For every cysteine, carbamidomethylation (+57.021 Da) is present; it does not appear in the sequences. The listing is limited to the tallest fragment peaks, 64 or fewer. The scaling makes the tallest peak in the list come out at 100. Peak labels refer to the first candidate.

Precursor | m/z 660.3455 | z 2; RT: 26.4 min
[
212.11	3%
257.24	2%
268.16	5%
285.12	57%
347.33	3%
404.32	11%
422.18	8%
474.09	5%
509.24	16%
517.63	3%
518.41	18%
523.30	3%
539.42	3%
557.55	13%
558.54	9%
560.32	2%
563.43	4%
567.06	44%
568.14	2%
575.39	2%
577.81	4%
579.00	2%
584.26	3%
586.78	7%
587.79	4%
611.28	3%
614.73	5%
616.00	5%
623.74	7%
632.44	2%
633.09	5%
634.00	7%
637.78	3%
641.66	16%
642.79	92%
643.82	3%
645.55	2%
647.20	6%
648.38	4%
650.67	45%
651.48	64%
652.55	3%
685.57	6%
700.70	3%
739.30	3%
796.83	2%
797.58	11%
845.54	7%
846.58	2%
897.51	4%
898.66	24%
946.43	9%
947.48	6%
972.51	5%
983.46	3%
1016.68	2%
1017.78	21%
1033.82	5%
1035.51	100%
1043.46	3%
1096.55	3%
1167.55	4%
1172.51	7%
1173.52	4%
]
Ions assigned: y5 563.43, y7 +FS 797.58, y8 +T 898.66, y9 +H 1035.51, y9²⁺ 518.41, y10 +H 1172.51, b2 +FH 285.12, b3 +H 422.18, b4 +T 523.30, b8 983.46, b9 +I 1096.55, b10 +A 1167.55, y6-H2O 632.44, y9-H2O²⁺ 509.24, b3-H2O 404.32, b6-H2O 739.30, a2 257.24, precursor-H2O²⁺ 651.48, y10 iso1 1173.52
Candidates:
  FHHTFSPEIAK[Label:13C(6)] (prob. 0.99)
Mods: a heavy SILAC label on K11
Chemical formula: C56[13C]6H88N16O16
Intensity explained: 47%
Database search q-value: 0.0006
Neutral mass: 1318.676 Da
Order taken from the database: F5-S6, P7-E8

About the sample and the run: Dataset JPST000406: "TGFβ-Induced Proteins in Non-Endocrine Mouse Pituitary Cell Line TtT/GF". Sampled organism(s): Mus musculus. Recorded for this sample: strain: TtT/GF; material: cultured cells; silac mix: vehicle (light) and SB431542 TGFβ receptor I inhibitor (heavy); fraction: fraction 22. Digestion: trypsin. Spectra were acquired on LTQ Orbitrap. Fragments were measured at unit resolution, so match them within 0.5 m/z.